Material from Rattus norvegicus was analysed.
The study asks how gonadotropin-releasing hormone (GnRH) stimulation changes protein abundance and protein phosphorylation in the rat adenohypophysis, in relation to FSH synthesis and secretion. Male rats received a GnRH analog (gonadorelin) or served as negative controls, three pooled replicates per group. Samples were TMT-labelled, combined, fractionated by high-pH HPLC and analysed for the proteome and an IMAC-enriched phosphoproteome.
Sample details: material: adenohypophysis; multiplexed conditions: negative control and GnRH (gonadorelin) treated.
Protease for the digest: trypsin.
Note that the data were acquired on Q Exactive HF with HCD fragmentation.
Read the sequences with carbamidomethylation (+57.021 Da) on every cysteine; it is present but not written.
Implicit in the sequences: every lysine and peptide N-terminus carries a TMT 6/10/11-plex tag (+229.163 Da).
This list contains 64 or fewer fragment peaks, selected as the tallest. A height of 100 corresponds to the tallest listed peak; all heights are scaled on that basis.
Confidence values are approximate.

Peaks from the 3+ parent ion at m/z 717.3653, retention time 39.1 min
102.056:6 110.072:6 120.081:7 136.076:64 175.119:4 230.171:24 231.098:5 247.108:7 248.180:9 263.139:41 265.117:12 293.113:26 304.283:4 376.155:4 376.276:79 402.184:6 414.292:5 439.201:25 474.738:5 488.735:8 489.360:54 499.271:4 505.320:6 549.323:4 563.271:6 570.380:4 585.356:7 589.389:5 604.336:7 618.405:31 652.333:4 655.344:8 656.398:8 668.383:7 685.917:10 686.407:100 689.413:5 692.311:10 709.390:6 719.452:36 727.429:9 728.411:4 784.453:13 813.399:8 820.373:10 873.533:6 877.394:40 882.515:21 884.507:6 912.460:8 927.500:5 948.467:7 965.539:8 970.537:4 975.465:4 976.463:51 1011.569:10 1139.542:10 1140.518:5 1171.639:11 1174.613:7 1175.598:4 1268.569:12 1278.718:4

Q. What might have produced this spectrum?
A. EM(+15.99)GEQGVYEYTELK
Confidence: very strong

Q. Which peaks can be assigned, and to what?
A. 102.056 [immonium E], 136.076 [immonium Y], 230.171 [cleaved tag], 231.098 [internal-TE], 247.108 [internal-YT-H2O], 263.139 [internal-VY], 265.117 [internal-YT], 293.113 [internal-YE], 376.276 [y1], 489.360 [y2], 499.271 [b3-CH4SO], 563.271 [b3], 618.405 [y3], 692.311 [b4], 719.452 [y4], 813.399 [b6-CH4SO], 820.373 [b5], 877.394 [b6], 882.515 [y5], 912.460 [b7-CH4SO], 948.467 [a7], 976.463 [b7], 1174.613 [y7], 1268.569 [b9]